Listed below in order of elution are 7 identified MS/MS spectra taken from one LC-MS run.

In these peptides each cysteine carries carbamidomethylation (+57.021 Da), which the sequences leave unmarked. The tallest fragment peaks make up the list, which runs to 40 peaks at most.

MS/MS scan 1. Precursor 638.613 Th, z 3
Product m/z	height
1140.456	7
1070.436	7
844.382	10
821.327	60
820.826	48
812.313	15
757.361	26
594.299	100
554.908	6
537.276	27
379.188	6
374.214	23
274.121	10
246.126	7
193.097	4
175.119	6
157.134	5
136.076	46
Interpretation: LTHSNTGEDDSYGYAQR
Estimated probability: 0.90
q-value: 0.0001
Labelled peaks: {"y_1": 175.12, "y_3": 374.21, "y_4": 537.28, "y_5": 594.30, "y_6": 757.36, "y_6 2+": 379.19, "b_10": 1070.44, "immonium Y": 136.08}

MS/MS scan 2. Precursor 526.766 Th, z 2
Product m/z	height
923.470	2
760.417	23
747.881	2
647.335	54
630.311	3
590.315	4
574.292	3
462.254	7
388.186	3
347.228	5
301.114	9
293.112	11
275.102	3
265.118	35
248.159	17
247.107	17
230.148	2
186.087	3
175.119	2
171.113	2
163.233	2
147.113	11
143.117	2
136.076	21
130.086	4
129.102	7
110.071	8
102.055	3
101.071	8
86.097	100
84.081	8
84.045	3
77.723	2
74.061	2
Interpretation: EYLGQDVTK
Estimated probability: 0.99
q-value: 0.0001
Labelled peaks: {"y_1": 147.11, "y_2": 248.16, "y_3": 347.23, "y_4": 462.25, "y_5": 590.32, "y_6": 647.34, "y_7": 760.42, "b_2": 293.11, "y_1-H2O": 129.10, "y_1-NH3": 130.09, "y_2-H2O": 230.15, "y_6-NH3": 630.31, "b_2-H2O": 275.10, "b_3-H2O": 388.19, "a_1": 102.06, "a_2": 265.12, "internal LG-CO": 143.12, "internal LG": 171.11, "internal GQ": 186.09, "internal GQD": 301.11, "immonium T": 74.06, "immonium E-H2O": 84.05, "immonium K-NH3": 84.08, "immonium L/I": 86.10, "immonium Q": 101.07, "immonium Y": 136.08}

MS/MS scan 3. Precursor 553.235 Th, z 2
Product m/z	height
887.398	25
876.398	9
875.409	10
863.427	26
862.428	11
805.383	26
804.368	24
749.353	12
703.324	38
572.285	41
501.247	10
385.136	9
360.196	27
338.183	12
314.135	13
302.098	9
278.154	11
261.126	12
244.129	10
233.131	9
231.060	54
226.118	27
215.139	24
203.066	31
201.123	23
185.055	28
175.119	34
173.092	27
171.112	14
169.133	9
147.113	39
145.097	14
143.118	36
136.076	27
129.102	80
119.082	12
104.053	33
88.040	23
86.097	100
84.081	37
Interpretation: DDATMAYYR
Estimated probability: 0.99
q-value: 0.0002
Labelled peaks: {"y_1": 175.12, "y_2": 338.18, "y_3": 501.25, "y_4": 572.29, "y_5": 703.32, "y_6": 804.37, "y_7": 875.41, "b_2": 231.06, "b_3": 302.10, "b_4-H2O": 385.14, "a_1": 88.04, "a_2": 203.07, "immonium M": 104.05, "immonium Y": 136.08}

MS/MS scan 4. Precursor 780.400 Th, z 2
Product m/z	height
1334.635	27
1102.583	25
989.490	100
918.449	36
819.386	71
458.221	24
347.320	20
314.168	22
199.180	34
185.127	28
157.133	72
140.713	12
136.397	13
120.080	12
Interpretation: ALESGLAVDSGNADLK
Estimated probability: 0.90
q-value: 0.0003
Labelled peaks: {"y_8": 819.39, "y_9": 918.45, "y_10": 989.49, "y_11": 1102.58, "b_2": 185.13, "b_3": 314.17, "b_5": 458.22, "a_2": 157.13}

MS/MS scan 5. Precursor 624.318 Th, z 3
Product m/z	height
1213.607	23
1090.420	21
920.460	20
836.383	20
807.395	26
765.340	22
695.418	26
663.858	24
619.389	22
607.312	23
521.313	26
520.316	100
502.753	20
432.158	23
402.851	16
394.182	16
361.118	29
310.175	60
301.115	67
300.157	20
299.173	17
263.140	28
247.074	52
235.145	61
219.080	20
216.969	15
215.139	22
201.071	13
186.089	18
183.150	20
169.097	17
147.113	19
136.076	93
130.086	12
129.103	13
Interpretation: MDNAILAEEQHVPIYK
Estimated probability: 0.99
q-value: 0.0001
Labelled peaks: {"y_1": 147.11, "y_2": 310.18, "y_4": 520.32, "y_5": 619.39, "y_10": 1213.61, "y_10 2+": 607.31, "y_11 2+": 663.86, "b_2": 247.07, "b_3": 361.12, "b_4": 432.16, "y_1-H2O": 129.10, "y_1-NH3": 130.09, "a_2": 219.08, "internal NA": 186.09, "internal NAI": 299.17, "internal DNA": 301.12, "immonium Y": 136.08}

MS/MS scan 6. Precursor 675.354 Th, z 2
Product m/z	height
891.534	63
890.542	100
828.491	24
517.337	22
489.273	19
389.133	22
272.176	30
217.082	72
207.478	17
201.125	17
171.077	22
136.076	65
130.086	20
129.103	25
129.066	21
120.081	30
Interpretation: TDGDAPYLGSILK
Estimated probability: 0.90
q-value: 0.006
Labelled peaks: {"y_5": 517.34, "y_8": 890.54, "b_2": 217.08, "b_4": 389.13, "y_1-H2O": 129.10, "y_1-NH3": 130.09, "internal SI": 201.13, "immonium Y": 136.08}

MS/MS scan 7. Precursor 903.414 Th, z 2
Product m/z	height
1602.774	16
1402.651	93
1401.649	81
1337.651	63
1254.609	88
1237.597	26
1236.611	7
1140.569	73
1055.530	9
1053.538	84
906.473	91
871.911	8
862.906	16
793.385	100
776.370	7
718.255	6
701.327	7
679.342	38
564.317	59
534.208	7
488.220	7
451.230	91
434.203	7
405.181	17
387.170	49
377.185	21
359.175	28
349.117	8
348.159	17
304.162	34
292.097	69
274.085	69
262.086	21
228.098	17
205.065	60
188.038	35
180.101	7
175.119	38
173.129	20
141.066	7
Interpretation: GM(+15.99)SIM(+15.99)NSFINDIFER
Estimated probability: 0.99
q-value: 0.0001
Labelled peaks: {"y_1": 175.12, "y_2": 304.16, "y_3": 451.23, "y_4": 564.32, "y_5": 679.34, "y_6": 793.39, "y_7": 906.47, "y_8": 1053.54, "y_9": 1140.57, "y_10": 1254.61, "y_11": 1401.65, "y_11 2+": 701.33, "b_2": 205.07, "b_3": 292.10, "b_4": 405.18, "y_3-NH3": 434.20, "y_10-H2O": 1236.61, "y_10-NH3": 1237.60, "y_11-CH4SO": 1337.65, "b_2-CH4SO": 141.07, "b_3-CH4SO": 228.10, "b_3-H2O": 274.09, "b_4-H2O": 387.17, "b_5-CH4SO": 488.22, "b_5-H2O": 534.21, "a_4": 377.19, "internal M(+15.99)N": 262.09, "internal M(+15.99)SI": 348.16, "internal M(+15.99)NS": 349.12, "y_11 M+1": 1402.65}

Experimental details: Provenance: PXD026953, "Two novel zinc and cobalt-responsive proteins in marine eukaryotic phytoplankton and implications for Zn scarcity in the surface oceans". The study asks how marine diatoms respond at the proteome level to scarce zinc and cobalt, and identifies two Zn/Co responsive proteins (ZCRP-A and ZCRP-B). In this dataset, Thalassiosira pseudonana cultures grown with added zinc (no cobalt) or with a range of added cobalt (no zinc) were analysed by label-free global proteomics. Experimental condition: organism: Thalassiosira pseudonana; strain: CCMP1335; material: whole cells; treatment: zinc added (no cobalt); time: log phase; medium: EDTA-buffered trace metal seawater medium. Protein digestion was performed with trypsin. Data acquired on Q Exactive.